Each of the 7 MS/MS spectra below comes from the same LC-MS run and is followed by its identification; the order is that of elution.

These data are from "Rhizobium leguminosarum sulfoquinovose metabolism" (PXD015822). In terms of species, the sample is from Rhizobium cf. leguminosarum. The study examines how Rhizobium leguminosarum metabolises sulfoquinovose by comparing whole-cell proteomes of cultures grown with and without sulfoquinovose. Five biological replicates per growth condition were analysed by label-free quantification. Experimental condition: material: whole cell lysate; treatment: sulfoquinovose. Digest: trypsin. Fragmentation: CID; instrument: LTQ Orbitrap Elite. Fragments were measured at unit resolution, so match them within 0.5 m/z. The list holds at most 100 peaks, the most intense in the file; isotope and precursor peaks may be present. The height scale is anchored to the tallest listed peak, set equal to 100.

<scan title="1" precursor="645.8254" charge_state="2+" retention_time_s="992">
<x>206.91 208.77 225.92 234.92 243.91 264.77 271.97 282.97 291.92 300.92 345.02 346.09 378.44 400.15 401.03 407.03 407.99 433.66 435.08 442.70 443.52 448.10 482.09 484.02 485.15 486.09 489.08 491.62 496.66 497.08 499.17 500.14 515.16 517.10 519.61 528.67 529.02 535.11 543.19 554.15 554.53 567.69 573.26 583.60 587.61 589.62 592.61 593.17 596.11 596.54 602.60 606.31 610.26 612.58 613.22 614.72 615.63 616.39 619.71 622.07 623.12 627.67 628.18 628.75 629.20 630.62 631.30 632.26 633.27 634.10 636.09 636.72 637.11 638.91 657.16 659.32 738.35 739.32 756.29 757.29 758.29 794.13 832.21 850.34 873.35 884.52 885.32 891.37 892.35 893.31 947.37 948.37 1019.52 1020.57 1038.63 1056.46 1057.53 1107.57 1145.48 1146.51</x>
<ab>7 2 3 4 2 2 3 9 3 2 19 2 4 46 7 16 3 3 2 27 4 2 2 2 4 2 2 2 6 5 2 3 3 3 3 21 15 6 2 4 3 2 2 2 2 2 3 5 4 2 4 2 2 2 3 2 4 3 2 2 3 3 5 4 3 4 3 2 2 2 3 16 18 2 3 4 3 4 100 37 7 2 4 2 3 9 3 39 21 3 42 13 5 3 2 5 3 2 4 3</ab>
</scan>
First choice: SFGDKPSGDKPR
Probability correct: 99%
Calculated monoisotopic mass: 1289.6364 Da
Bond coverage: 8 of 11
Source protein: Pseudouridine synthase (E0H31_23700, A0A8G2IWK2)
Observed mass: 1289.636 Da
Explained peaks: 234.92 b2, 271.97 y2, 291.92 b3, 400.15 y3, 401.03 y3 iso1, 407.03 b4, 407.99 b4 iso1, 442.70 y8++, 515.16 y4, 517.10 b5-H2O, 528.67 y10++, 535.11 b5, 636.72 precursor-H2O++, 659.32 y6, 738.35 y7-H2O, 739.32 y7-NH3, 756.29 y7, 757.29 y7 iso1, 873.35 b9-H2O, 884.52 y8, 891.37 b9, 892.35 b9 iso1, 1019.52 b10, 1020.57 b10 iso1, 1056.46 y10, 1057.53 y10 iso1

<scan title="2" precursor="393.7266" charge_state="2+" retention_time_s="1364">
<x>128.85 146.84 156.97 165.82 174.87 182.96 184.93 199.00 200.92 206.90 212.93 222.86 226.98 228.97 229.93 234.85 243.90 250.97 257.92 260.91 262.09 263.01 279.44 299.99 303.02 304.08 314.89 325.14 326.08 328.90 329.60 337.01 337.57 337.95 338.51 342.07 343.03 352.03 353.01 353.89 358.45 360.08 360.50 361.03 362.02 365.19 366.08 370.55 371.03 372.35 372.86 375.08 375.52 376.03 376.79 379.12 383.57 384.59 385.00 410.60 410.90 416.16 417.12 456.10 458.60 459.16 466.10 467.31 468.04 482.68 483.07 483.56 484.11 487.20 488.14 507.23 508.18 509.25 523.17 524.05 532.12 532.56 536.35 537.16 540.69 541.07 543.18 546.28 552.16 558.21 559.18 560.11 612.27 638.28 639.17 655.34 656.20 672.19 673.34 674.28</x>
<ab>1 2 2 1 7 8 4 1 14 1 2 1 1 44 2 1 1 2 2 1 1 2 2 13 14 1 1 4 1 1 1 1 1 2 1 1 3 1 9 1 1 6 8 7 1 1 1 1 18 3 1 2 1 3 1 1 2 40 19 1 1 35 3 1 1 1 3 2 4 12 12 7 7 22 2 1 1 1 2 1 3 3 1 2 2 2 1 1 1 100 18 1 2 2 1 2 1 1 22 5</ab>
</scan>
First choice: IDAALQR
Probability correct: 90%
Calculated monoisotopic mass: 785.4396 Da
Bond coverage: 6 of 6
Observed mass: 785.439 Da
Explained peaks: 174.87 y1, 200.92 a2, 228.97 b2, 299.99 b3, 303.02 y2, 343.03 a4, 353.01 b4-H2O, 353.89 b4-H2O iso1, 371.03 b4, 384.59 precursor-H2O++, 416.16 y3, 417.12 y3 iso1, 466.10 b5-H2O, 484.11 b5, 487.20 y4, 488.14 y4 iso1, 558.21 y5, 559.18 y5 iso1, 612.27 b6, 673.34 y6, 674.28 y6 iso1

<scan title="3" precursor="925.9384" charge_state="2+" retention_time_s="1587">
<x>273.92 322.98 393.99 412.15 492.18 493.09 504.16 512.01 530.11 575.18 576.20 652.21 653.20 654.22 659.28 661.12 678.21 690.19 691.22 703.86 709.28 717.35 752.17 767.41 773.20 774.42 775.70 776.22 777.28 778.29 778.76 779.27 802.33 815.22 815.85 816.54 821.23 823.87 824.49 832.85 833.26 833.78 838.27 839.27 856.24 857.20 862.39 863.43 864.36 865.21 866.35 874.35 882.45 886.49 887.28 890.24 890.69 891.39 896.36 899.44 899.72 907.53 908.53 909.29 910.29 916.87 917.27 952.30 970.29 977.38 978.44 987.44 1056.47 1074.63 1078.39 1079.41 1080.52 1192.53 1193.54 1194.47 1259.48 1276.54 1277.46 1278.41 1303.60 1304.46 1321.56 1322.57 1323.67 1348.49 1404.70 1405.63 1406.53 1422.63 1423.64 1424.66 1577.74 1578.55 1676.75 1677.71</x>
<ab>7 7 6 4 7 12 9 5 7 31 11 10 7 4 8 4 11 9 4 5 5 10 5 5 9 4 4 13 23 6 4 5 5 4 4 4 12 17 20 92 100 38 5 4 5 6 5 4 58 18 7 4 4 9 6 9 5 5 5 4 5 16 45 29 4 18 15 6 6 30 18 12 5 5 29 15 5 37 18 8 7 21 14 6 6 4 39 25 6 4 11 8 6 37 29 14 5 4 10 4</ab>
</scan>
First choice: ADNKTENTLSSDATEVR
Probability correct: 99%
Calculated monoisotopic mass: 1849.8654 Da
Bond coverage: 14 of 16
Observed mass: 1849.862 Da
Explained peaks: 412.15 b4-NH3, 504.16 y4, 530.11 b5, 575.18 y5, 576.20 y5 iso1, 652.21 y12-H2O++, 659.28 b6, 690.19 y6, 691.22 y6 iso1, 773.20 b7, 777.28 y7, 778.29 y7 iso1, 823.87 y15-H2O++, 833.26 y15++, 856.24 b8-H2O, 864.36 y8, 865.21 y8 iso1, 874.35 b8, 890.24 y16++, 916.87 precursor-H2O++, 977.38 y9, 978.44 y9 iso1, 987.44 b9, 1056.47 b10-H2O, 1078.39 y10, 1079.41 y10 iso1, 1192.53 y11, 1193.54 y11 iso1, 1259.48 b12-NH3, 1276.54 b12, 1277.46 b12 iso1, 1303.60 y12-H2O, 1321.56 y12, 1322.57 y12 iso1, 1404.70 y13-H2O, 1422.63 y13, 1423.64 y13 iso1, 1577.74 b15, 1578.55 b15 iso1, 1676.75 b16, 1677.71 b16 iso1

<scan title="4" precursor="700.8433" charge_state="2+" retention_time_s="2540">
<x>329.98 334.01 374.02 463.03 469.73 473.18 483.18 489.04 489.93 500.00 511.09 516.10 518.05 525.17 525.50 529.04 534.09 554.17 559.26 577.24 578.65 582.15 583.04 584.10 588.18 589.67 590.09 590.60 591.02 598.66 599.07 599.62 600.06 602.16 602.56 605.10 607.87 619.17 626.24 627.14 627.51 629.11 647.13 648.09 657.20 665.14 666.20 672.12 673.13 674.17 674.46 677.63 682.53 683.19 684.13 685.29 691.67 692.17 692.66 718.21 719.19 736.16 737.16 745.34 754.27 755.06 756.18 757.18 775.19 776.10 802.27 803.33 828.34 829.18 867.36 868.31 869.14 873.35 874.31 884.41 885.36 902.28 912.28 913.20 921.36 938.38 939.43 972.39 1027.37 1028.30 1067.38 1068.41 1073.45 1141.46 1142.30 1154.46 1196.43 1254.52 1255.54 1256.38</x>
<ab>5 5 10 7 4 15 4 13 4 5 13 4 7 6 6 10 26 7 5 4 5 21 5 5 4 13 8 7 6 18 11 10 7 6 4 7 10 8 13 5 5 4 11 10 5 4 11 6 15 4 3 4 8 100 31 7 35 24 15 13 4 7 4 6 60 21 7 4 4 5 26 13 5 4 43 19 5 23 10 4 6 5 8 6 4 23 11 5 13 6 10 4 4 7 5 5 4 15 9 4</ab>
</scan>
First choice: GFEEALAGHDNLK
Probability correct: 99%
Calculated monoisotopic mass: 1399.6732 Da
Bond coverage: 11 of 12
Observed mass: 1399.672 Da
Explained peaks: 334.01 b3, 374.02 y3, 463.03 b4, 489.04 y4, 489.93 y4 iso1, 516.10 b5-H2O, 534.09 b5, 598.66 y11++, 626.24 y5, 627.14 y5 iso1, 629.11 b6-H2O, 647.13 b6, 665.14 y6-H2O, 666.20 y6-NH3, 683.19 y6, 684.13 y6 iso1, 691.67 precursor-H2O++, 718.21 b7, 719.19 b7 iso1, 754.27 y7, 775.19 b8, 867.36 y8, 868.31 y8 iso1, 912.28 b9, 921.36 y9-NH3, 938.38 y9, 939.43 y9 iso1, 1027.37 b10, 1028.30 b10 iso1, 1067.38 y10, 1068.41 y10 iso1, 1141.46 b11, 1142.30 b11 iso1, 1196.43 y11, 1254.52 b12, 1255.54 b12 iso1

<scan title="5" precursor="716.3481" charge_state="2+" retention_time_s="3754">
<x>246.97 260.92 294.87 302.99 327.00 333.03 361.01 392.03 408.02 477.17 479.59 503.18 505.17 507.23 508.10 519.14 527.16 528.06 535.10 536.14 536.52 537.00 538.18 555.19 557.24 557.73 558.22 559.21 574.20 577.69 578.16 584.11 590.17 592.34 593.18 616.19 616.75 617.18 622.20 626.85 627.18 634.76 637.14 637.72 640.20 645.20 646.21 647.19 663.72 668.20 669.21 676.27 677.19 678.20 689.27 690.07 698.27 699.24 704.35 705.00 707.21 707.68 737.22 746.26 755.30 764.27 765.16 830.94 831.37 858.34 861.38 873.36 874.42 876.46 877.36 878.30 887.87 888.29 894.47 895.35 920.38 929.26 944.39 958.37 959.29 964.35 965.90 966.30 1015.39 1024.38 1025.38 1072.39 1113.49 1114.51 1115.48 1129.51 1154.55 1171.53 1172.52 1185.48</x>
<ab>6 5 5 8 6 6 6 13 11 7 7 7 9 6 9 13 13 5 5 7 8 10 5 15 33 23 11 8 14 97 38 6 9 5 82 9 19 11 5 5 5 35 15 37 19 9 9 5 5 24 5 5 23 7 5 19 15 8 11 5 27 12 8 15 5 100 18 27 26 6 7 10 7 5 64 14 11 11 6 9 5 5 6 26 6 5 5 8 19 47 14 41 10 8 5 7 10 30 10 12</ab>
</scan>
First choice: YPFFISSASEQR
Probability correct: 99%
Calculated monoisotopic mass: 1430.6830 Da
Bond coverage: 9 of 11
Observed mass: 1430.682 Da
Explained peaks: 260.92 b2, 302.99 y2, 408.02 b3, 519.14 y4, 527.16 a4, 555.19 b4, 590.17 y5, 634.76 y11++, 640.20 a5, 668.20 b5, 669.21 b5 iso1, 677.19 y6, 678.20 y6 iso1, 707.21 precursor-H2O++, 737.22 b6-H2O, 746.26 y7-H2O, 755.30 b6, 764.27 y7, 765.16 y7 iso1, 877.36 y8, 878.30 y8 iso1, 895.35 b8-H2O, 1024.38 y9, 1025.38 y9 iso1, 1129.51 b10, 1171.53 y10, 1172.52 y10 iso1

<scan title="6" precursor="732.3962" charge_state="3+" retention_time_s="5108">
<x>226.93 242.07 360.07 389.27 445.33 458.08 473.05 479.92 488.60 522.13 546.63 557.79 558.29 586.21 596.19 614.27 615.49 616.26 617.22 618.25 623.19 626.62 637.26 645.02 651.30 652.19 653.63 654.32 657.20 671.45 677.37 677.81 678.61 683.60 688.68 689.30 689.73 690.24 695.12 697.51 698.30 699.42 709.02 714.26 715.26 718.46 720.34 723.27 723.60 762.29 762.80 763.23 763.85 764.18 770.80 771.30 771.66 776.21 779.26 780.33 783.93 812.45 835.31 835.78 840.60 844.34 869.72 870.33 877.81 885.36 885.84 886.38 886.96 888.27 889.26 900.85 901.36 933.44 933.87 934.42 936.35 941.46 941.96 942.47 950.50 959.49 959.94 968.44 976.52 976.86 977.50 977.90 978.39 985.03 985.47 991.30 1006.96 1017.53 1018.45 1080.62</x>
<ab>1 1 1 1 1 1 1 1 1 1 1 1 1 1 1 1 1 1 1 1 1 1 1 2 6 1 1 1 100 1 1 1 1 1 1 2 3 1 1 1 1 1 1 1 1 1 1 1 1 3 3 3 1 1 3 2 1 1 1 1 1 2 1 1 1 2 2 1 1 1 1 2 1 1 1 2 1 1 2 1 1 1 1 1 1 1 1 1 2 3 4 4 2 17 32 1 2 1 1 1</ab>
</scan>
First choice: LLPTTEPHLLSDVYPQIMK
Probability correct: 90%
Calculated monoisotopic mass: 2194.1708 Da
Bond coverage: 2 of 18
Observed mass: 2194.167 Da
Explained peaks: 657.20 y17+++, 770.80 y13++, 985.47 y17++

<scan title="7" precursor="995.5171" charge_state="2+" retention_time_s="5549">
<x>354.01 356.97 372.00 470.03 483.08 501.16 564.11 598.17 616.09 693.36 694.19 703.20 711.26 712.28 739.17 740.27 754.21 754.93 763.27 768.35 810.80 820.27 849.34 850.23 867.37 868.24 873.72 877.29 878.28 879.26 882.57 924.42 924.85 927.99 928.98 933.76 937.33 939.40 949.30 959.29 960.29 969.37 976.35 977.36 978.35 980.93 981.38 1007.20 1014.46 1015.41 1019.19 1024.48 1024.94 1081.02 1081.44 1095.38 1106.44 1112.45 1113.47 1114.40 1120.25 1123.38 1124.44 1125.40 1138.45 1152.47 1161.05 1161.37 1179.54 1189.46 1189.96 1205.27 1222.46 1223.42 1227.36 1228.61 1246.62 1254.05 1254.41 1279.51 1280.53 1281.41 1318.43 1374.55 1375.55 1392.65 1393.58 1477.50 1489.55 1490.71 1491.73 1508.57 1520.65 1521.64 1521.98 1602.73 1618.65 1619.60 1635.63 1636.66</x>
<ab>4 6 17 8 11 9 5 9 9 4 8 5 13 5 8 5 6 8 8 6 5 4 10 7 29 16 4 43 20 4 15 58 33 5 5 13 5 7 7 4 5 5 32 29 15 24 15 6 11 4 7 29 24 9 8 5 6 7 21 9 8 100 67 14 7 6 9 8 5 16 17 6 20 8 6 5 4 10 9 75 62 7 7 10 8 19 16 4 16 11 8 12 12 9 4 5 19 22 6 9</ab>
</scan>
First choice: ILQDQLGVFVNFDEPQK
Probability correct: 99%
Calculated monoisotopic mass: 1989.0207 Da
Bond coverage: 13 of 16
Source protein: DNA-directed RNA polymerase subunit alpha (rpoA, B5ZZ57)
Observed mass: 1989.020 Da
Explained peaks: 354.01 y3-H2O, 372.00 y3, 470.03 b4, 483.08 y4-H2O, 501.16 y4, 598.17 b5, 616.09 y5, 693.36 b6-H2O, 694.19 b6-NH3, 711.26 b6, 712.28 b6 iso1, 763.27 y6, 768.35 b7, 849.34 b8-H2O, 850.23 b8-H2O iso1, 867.37 b8, 868.24 b8 iso1, 877.29 y7, 878.28 y7 iso1, 882.57 y15++, 959.29 y8-NH3, 976.35 y8, 1014.46 b9, 1015.41 b9 iso1, 1106.44 y9-NH3, 1113.47 b10, 1114.40 b10 iso1, 1123.38 y9, 1124.44 y9 iso1, 1222.46 y10, 1223.42 y10 iso1, 1279.51 y11, 1280.53 y11 iso1, 1374.55 b12 or y12-H2O, 1392.65 y12, 1393.58 y12 iso1, 1489.55 b13, 1490.71 b13 iso1, 1520.65 y13, 1521.64 y13 iso1, 1618.65 b14, 1619.60 b14 iso1, 1635.63 y14